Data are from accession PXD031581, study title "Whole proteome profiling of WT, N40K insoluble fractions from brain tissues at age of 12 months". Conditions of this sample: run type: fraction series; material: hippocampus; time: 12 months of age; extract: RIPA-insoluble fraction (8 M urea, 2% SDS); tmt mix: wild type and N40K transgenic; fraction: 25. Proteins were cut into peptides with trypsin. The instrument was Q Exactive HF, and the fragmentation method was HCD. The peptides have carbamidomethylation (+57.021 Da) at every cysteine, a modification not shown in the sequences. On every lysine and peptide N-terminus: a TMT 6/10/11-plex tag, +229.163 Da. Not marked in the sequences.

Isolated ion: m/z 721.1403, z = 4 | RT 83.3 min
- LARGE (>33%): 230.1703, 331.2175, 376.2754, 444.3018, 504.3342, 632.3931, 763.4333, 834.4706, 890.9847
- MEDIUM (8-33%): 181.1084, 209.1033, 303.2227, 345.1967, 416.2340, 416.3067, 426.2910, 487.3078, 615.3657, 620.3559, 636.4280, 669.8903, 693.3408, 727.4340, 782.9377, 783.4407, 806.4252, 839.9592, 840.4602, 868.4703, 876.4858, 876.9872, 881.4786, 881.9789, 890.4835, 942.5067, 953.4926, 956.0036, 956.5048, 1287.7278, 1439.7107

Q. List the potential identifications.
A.
* TIPWLENRVPENTMHAMQQK (prob. 0.99)

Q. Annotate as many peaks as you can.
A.
mz,ion
181.1084,internal HA-CO
209.1033,internal HA
230.1703,cleaved tag
303.2227,a1
331.2175,b1
376.2754,y1
416.3067,a2
426.2910,b2-H2O
444.3018,b2
487.3078,y2-NH3
504.3342,y2
615.3657,y3-NH3
620.3559,b8++
632.3931,y3
669.8903,b9++
727.4340,b4
763.4333,y4
782.9377,b11++
783.4407,b11++ M+1
834.4706,y5
839.9592,b12++
840.4602,b12++ M+1
881.4786,b13-H2O++
881.9789,b13-H2O++ M+1
890.4835,b13++
890.9847,b13++ M+1
956.0036,b14++
956.5048,b14++ M+1

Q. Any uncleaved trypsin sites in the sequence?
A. The number of missed sites is 1: after R8.

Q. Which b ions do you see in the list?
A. b1, b2, b4, b8, b9, b11, b12, b13 and b14.

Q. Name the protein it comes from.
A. Alpha-actinin-1 (Actn1, Q7TPR4), residues 293 to 312.

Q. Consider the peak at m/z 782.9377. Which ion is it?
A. Peak m/z 782.9377 -> b11++: the first 11 residues (TIPWLENRVPE), charge 2+.